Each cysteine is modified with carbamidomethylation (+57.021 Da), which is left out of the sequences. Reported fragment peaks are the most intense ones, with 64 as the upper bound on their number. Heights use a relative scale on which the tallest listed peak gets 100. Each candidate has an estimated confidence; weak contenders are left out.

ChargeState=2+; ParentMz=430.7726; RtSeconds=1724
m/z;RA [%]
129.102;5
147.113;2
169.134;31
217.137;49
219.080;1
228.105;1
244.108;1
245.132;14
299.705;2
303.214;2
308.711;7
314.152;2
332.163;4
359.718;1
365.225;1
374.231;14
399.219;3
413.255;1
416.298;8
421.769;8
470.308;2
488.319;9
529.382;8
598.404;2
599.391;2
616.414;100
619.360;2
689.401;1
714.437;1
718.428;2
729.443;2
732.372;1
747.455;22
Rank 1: LMSILRK (prob. 99%)
PTMs: none; Formula: C38H73N11O9S; Monoisotopic mass: 859.5313 Da; Precursor error: -0.8 ppm; Explained intensity: 83%; Cleavages seen: 6 of 6; Observed mass: 859.531 Da
Annotation: 129.102 is y1-H2O+, 147.113 is y1+, 217.137 is a2+, 219.080 is internal MS, 245.132 is b2+, 299.705 is y5-H2O++, 303.214 is y2+, 308.711 is y5++, 314.152 is b3-H2O+, 332.163 is b3+, 365.225 is y6-H2O++, 374.231 is y6++, 416.298 is y3+, 421.769 is precursor-H2O++, 470.308 is internal SILR, 529.382 is y4+, 598.404 is y5-H2O+, 599.391 is y5-NH3+, 616.414 is y5+, 714.437 is b6+, 729.443 is y6-H2O+, 747.455 is y6+

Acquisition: Experimental condition: run type: standard. Ions fragmented via HCD. No biological sample was used; the peptides were synthesised.